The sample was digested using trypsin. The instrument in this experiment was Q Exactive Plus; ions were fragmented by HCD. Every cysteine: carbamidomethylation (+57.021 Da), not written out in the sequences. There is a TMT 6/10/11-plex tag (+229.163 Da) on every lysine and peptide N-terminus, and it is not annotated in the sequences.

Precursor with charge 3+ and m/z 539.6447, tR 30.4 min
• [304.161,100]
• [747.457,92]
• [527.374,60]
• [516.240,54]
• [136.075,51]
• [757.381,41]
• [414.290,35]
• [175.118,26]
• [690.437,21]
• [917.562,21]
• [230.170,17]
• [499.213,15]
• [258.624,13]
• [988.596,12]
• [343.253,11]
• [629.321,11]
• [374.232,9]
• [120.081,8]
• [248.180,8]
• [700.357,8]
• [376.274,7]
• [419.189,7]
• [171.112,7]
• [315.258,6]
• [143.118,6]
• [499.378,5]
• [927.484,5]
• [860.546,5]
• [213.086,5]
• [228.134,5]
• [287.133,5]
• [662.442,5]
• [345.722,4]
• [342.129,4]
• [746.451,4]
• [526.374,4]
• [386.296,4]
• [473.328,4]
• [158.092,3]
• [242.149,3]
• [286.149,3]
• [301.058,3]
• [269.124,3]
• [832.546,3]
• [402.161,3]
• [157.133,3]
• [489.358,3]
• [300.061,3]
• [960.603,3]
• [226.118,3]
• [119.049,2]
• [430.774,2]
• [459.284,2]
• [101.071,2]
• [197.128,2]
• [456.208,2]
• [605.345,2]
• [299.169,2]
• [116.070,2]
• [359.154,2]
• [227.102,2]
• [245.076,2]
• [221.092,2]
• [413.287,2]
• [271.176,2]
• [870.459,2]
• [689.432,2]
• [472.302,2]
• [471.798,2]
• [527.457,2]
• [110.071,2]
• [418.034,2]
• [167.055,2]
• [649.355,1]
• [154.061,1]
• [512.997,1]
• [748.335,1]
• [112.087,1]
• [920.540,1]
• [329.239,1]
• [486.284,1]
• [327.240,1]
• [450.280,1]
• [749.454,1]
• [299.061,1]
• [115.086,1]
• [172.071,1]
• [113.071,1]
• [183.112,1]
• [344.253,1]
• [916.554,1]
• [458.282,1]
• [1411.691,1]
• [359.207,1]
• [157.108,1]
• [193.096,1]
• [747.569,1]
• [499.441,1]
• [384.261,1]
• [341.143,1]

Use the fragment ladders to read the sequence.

Precursor (3+) at m/z 539.6447: neutral mass 1615.912 Da.

y ladder as read from the C-terminus, with water plus a proton (19.018) as the base:
y1 175.118: +156.100 = R
y2 304.161: +129.043 = E
y3 419.189: +115.028 = D
y4 516.240: +97.051 = P
y5 629.321: +113.081 = L/I
y6 700.357: +71.036 = A
y7 757.381: +57.024 = G
y8 870.459: +113.078 = L/I
y9 927.484: +57.025 = G
The whole peptide (MH+) lies 689.44 above the last y ion, matching residues left unassigned

Start at 1.007 (a proton) and follow the b series from the N-terminus:
b1 343.253: +342.246 = L/I with the terminal +229.16
b2 414.290: +71.037 = A
b3 527.374: +113.084 = L/I
b4 690.437: +163.063 = Y
b5 747.457: +57.020 = G
b6 860.546: +113.089 = L/I
b7 917.562: +57.016 = G
b8 988.596: +71.034 = A

It matches IALYGLGAIPDER, which is 1615.914 Da by calculation. The steps do not tell L from I, so the letters chosen there are not shown by the ladders.

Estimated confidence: very strong
Peak labels: [(112.087, "R-17 immonium"), (136.075, "Y immonium"), (143.118, "int. GL-28"), (157.108, "y1-18"), (158.092, "y1-17"), (171.112, "int. GL"), (175.118, "y1"), (193.096, "int. YG-28"), (213.086, "int. PD"), (221.092, "int. YG"), (228.134, "int. GLG"), (230.170, "tag ion"), (242.149, "int. LGA"), (245.076, "int. DE"), (258.624, "y4^2+"), (286.149, "y2-18"), (287.133, "y2-17"), (299.169, "int. GLGA"), (304.161, "y2"), (315.258, "a1"), (342.129, "int. PDE"), (343.253, "b1"), (386.296, "a2"), (402.161, "y3-17"), (414.290, "b2"), (419.189, "y3"), (499.213, "y4-17"), (499.378, "a3"), (516.240, "y4"), (527.374, "b3"), (629.321, "y5"), (662.442, "a4"), (690.437, "b4"), (700.357, "y6"), (747.457, "b5"), (757.381, "y7"), (832.546, "a6"), (860.546, "b6"), (870.459, "y8"), (917.562, "b7"), (927.484, "y9"), (960.603, "a8"), (988.596, "b8")]